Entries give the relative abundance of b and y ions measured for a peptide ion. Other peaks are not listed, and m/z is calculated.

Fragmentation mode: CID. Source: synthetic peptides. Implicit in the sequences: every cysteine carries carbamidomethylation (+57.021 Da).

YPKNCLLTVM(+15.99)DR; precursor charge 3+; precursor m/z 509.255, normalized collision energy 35
(175.119,3) = y1
(261.123,2) = b2
(268.628,3) = y4++
(290.146,3) = y2
(319.152,13) = y5++
(332.150,5) = b5++
(375.694,16) = y6++
(388.692,35) = b6++
(389.218,19) = b3
(432.236,26) = y7++
(437.181,34) = y3
(445.234,67) = b7++
(495.758,17) = b8++
(503.261,47) = b4
(536.250,41) = y4
(545.292,7) = b9++
(618.809,1) = b10++
(633.321,7) = y10++
(637.297,100) = y5
(663.292,9) = b5
(676.323,6) = b11++
(681.847,14) = y11++
(750.381,43) = y6
(776.376,18) = b6
(889.460,10) = b7
(990.508,1) = b8

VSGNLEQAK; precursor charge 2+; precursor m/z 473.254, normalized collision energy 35
(147.113,3) = y1
(187.108,19) = b2
(218.150,7) = y2
(244.129,2) = b3
(346.208,9) = y3
(358.172,8) = b4
(380.203,5) = y7++
(423.719,18) = y8++
(588.335,16) = y5
(600.299,4) = b6
(702.378,8) = y6
(728.357,4) = b7
(759.400,100) = y7
(799.394,6) = b8
(846.432,41) = y8

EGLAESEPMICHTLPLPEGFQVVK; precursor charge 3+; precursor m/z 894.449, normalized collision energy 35
(300.155,2) = b3
(371.193,3) = b4
(452.250,6) = y8++
(473.308,1) = y4
(500.235,3) = b5
(557.319,12) = y10++
(587.267,3) = b6
(613.861,1) = y11++
(677.398,3) = y6
(716.310,10) = b7
(728.316,4) = b13++
(732.914,4) = y13++
(784.858,20) = b14++
(806.441,1) = y7
(813.362,14) = b8
(833.384,3) = b15++
(869.471,4) = y15++
(903.493,22) = y8
(934.992,2) = y16++
(944.403,1) = b9
(983.518,100) = y17++
(1016.578,2) = y9
(1048.039,22) = y18++
(1057.487,2) = b10
(1091.555,73) = y19++
(1113.630,57) = y10
(1156.077,41) = y20++
(1191.595,33) = y21++
(1226.714,3) = y11
(1268.117,1) = b23++
(1568.708,3) = b14

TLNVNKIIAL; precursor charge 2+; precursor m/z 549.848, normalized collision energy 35
(203.139,22) = y2
(215.139,7) = b2
(316.223,7) = y3
(329.182,5) = b3
(392.240,3) = b7++
(428.250,20) = b4
(429.307,3) = y4
(442.782,3) = y8++
(448.782,9) = b8++
(484.300,100) = b9++
(499.324,5) = y9++
(542.293,3) = b5
(670.388,6) = b6
(671.445,13) = y6
(770.513,5) = y7
(783.472,17) = b7
(884.556,22) = y8
(896.556,63) = b8
(967.594,21) = b9

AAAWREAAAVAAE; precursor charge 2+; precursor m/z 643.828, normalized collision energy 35
(219.098,8) = y2
(290.135,28) = y3
(389.203,10) = y4
(414.212,1) = b8++
(449.730,5) = b9++
(460.240,7) = y5
(499.264,34) = b10++
(531.277,5) = y6
(534.783,73) = b11++
(537.272,2) = y10++
(556.299,7) = b5
(570.301,50) = b12++
(572.791,3) = y11++
(602.314,2) = y7
(608.309,2) = y12++
(685.342,2) = b6
(731.357,2) = y8
(756.379,9) = b7
(827.416,14) = b8
(887.458,2) = y9
(898.453,27) = b9
(997.521,100) = b10
(1068.558,23) = b11
(1139.596,2) = b12

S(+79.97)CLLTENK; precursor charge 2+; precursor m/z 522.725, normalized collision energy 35
(246.127,4) = y4++
(261.156,17) = y2
(328.036,12) = b2
(359.211,4) = y6++
(390.198,24) = y3
(439.226,7) = y7++
(441.120,49) = b3
(491.246,100) = y4
(554.204,38) = b4
(604.330,39) = y5
(655.252,10) = b5
(717.414,14) = y6
(784.295,4) = b6
(898.338,5) = b7

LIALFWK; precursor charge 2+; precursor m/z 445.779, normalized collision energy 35
(227.175,29) = b2
(298.213,5) = b3
(333.192,2) = y2
(411.297,2) = b4
(480.261,6) = y3
(593.345,6) = y4
(664.382,100) = y5
(777.466,3) = y6

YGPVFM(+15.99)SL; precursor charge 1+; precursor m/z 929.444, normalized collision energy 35
(318.145,3) = b3
(366.169,4) = y3
(417.213,6) = b4
(513.238,27) = y4
(564.282,37) = b5
(612.306,2) = y5
(709.359,100) = y6
(711.317,49) = b6
(766.380,6) = y7
(798.349,22) = b7

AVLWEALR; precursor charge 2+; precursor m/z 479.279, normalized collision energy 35
(171.113,18) = b2
(175.119,18) = y1
(284.197,20) = b3
(288.203,21) = y2
(337.685,3) = y5++
(359.240,89) = y3
(394.227,100) = y6++
(470.276,76) = b4
(488.283,34) = y4
(599.319,17) = b5
(670.356,6) = b6
(674.362,57) = y5
(783.440,10) = b7
(787.446,46) = y6

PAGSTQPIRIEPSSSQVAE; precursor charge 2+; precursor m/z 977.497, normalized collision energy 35
(454.751,1) = b9++
(533.257,2) = y5
(542.257,10) = b6
(639.310,2) = b7
(658.346,1) = y12++
(667.857,1) = b13++
(706.873,2) = y13++
(711.373,2) = b14++
(752.394,6) = b8
(754.889,4) = b15++
(804.373,51) = y8
(818.918,42) = b16++
(821.426,2) = y15++
(864.942,1) = y16++
(868.452,44) = b17++
(893.453,5) = y17++
(903.971,41) = b18++
(908.495,12) = b9
(928.971,2) = y18++
(933.416,6) = y9
(1021.579,15) = b10
(1046.500,2) = y10
(1150.621,100) = b11
(1202.601,14) = y11
(1247.674,4) = b12
(1315.685,2) = y12
(1334.706,6) = b13
(1412.738,31) = y13
(1421.738,5) = b14
(1508.770,4) = b15
(1540.797,2) = y14
(1636.829,3) = b16
(1641.844,2) = y15

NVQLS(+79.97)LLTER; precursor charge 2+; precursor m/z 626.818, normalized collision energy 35
(214.119,21) = b2
(304.162,35) = y2
(316.192,3) = y5++
(342.177,44) = b3
(399.691,12) = y6++
(405.209,100) = y3
(455.261,39) = b4
(456.234,11) = y7++
(518.293,46) = y4
(520.263,63) = y8++
(569.797,83) = y9++
(631.377,7) = y5
(735.344,9) = b6
(798.376,67) = y6
(848.428,25) = b7
(911.460,49) = y7
(949.475,16) = b8
(1039.518,19) = y8
(1078.518,8) = b9

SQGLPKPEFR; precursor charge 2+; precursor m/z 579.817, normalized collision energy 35
(175.119,2) = y1
(216.098,12) = b2
(273.119,27) = b3
(322.187,33) = y2
(338.692,2) = y5++
(386.203,10) = b4
(387.219,6) = y6++
(443.761,4) = y7++
(451.230,2) = y3
(472.272,18) = y8++
(483.256,2) = b5
(492.761,1) = b9++
(536.301,5) = y9++
(548.283,26) = y4
(676.378,2) = y5
(708.404,1) = b7
(773.430,100) = y6
(837.446,31) = b8
(886.515,2) = y7
(943.536,11) = y8
(984.515,1) = b9

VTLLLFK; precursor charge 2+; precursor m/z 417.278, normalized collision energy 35
(201.123,30) = b2
(294.181,7) = y2
(314.207,2) = b3
(317.220,2) = y5++
(367.744,2) = y6++
(407.265,8) = y3
(427.292,2) = b4
(520.349,14) = y4
(540.376,3) = b5
(633.433,100) = y5
(687.444,3) = b6
(734.481,22) = y6

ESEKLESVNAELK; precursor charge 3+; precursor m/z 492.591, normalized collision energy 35
(260.197,7) = y2
(287.663,16) = y5++
(337.198,9) = y6++
(380.714,24) = y7++
(389.239,7) = y3
(445.235,4) = y8++
(460.277,18) = y4
(501.777,4) = y9++
(565.824,7) = y10++
(574.320,100) = y5
(608.788,2) = b11++
(630.346,4) = y11++
(673.388,9) = y6
(760.420,27) = y7